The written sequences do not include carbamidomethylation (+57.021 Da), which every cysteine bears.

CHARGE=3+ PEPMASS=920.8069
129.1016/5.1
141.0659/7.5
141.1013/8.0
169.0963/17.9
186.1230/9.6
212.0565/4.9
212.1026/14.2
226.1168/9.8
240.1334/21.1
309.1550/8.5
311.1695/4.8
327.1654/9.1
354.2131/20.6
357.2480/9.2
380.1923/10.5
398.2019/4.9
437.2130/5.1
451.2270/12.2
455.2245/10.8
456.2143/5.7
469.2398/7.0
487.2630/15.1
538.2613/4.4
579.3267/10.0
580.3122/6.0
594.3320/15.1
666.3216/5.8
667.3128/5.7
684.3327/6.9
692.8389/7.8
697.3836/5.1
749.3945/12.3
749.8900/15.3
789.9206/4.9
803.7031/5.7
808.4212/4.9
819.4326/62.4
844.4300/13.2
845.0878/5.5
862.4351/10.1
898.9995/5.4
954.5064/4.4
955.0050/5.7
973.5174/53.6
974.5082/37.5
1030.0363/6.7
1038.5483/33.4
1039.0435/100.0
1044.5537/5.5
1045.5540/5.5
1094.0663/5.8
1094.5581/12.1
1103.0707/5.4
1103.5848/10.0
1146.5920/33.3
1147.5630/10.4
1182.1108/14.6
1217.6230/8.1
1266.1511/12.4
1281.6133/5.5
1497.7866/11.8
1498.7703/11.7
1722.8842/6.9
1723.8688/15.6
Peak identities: 594.3320 is y6; 973.5174 is y10; 487.2630 is y10 2+; 1044.5537 is y11 +A; 1497.7866 is y16; 749.3945 is y16 2+; 1723.8688 is y18 +PQ[Deamidated]; 862.4351 is y18 2+; 955.0050 is y20 2+ +GK; 1039.0435 is y22 2+ +PA; 1103.0707 is y23 2+ +Q; 1146.5920 is y24 2+ +S; 1182.1108 is y25 2+ +A; 1217.6230 is y26 2+ +A; 1266.1511 is y27 2+ +P; 844.4300 is y27 3+; 327.1654 is b4; 398.2019 is b5 +A; 469.2398 is b6 +A; 684.3327 is b8 +SQ; 1030.0363 is y22-H2O 2+; 1094.0663 is y23-H2O 2+; 1094.5581 is y23-NH3 2+; 141.0659 is b2-H2O; 212.1026 is b3-H2O; 309.1550 is b4-H2O; 380.1923 is b5-H2O; 451.2270 is b6-H2O; 538.2613 is b7-H2O; 666.3216 is b8-H2O; 141.1013 is int. AP-CO; 169.0963 is int. AP; 186.1230 is int. GK; 226.1168 is int. QP; 240.1334 is int. APA; 311.1695 is int. APAA; 354.2131 is int. PAGK; 455.2245 is int. PAASQ; 580.3122 is int. PAGKPQ[Deamidated]; 749.8900 is y16 2+ M+1; 974.5082 is y10 M+1; 1045.5540 is y11 M+1; 1103.5848 is y23 2+ M+1; 1498.7703 is y16 M+1
Possible sequences:
  GTAPAASQPAGKPQ[Deamidated]PGPTTAPGPQPAGPPR (80%)
Measured neutral mass: 2759.399 Da

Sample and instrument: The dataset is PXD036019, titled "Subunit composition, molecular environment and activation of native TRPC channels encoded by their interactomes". Organisms in this study: Mus musculus and Rattus norvegicus. Protein digestion was performed with trypsin.